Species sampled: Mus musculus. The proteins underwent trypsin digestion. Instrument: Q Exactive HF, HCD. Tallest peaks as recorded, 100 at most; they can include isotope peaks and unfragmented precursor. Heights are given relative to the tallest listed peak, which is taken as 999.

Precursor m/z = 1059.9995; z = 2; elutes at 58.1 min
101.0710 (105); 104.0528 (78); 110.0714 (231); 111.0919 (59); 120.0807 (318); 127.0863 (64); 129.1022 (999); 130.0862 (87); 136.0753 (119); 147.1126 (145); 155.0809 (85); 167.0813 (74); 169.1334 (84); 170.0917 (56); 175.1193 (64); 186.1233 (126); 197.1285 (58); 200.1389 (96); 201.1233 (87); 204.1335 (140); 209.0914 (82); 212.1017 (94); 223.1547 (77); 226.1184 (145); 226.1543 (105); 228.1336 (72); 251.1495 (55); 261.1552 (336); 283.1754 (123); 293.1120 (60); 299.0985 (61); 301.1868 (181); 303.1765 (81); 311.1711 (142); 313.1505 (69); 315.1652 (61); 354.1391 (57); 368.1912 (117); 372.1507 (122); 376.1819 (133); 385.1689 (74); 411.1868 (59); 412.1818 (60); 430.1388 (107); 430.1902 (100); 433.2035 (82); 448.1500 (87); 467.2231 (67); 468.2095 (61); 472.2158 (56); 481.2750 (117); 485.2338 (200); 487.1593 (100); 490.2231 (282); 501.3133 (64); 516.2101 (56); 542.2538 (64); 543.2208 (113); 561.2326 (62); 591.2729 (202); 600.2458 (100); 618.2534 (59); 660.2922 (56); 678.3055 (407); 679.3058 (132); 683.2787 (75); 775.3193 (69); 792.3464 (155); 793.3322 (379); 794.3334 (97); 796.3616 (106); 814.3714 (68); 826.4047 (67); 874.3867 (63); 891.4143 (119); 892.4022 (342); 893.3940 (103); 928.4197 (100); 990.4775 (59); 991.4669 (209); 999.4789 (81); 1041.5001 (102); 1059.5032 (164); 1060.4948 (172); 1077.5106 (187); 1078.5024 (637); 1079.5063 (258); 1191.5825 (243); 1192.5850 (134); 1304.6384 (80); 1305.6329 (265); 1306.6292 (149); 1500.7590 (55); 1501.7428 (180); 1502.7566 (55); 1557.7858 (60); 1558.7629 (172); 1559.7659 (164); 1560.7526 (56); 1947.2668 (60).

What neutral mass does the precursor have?
First m/z − 1.00728, then × 2: 2117.984 Da.

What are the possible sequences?
  LSGDGMGPVNISVVN(deam)STGGN(deam)GGK, highly likely

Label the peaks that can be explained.
ion	m/z
y1	147.1126
y2	204.1335
y3	261.1552
y4	376.1819
y5	433.2035
y6	490.2231
y7	591.2729
y8	678.3055
y9	793.3322
y10	892.4022
y11	991.4669
y12	1078.5024
y13	1191.5825
y14	1305.6329
y16	1501.7428
y17	1558.7629
b2	201.1233
b5	430.1902
b6	561.2326
b7	618.2534
b9	814.3714
b10	928.4197
b11	1041.5001
y1-H2O	129.1022
y1-NH3	130.0862
y2-H2O	186.1233
y8-H2O	660.2922
y9-H2O	775.3193
y10-H2O	874.3867
b5-H2O	412.1818
b6-H2O	543.2208
b7-H2O	600.2458
b9-H2O	796.3616
int. GP-CO	127.0863
int. GP	155.0809
int. PV-CO	169.1334
int. PV	197.1285
int. NI-CO	200.1389
int. NI	228.1336
int. PVN	311.1711
int. NIS	315.1652
int. GPVN	368.1912
imm(M)	104.0528
y8 13C	679.3058
y9 13C	794.3334
y12 13C	1079.5063
y13 13C	1192.5850
y14 13C	1306.6292
y16 13C	1502.7566
y17 13C	1559.7659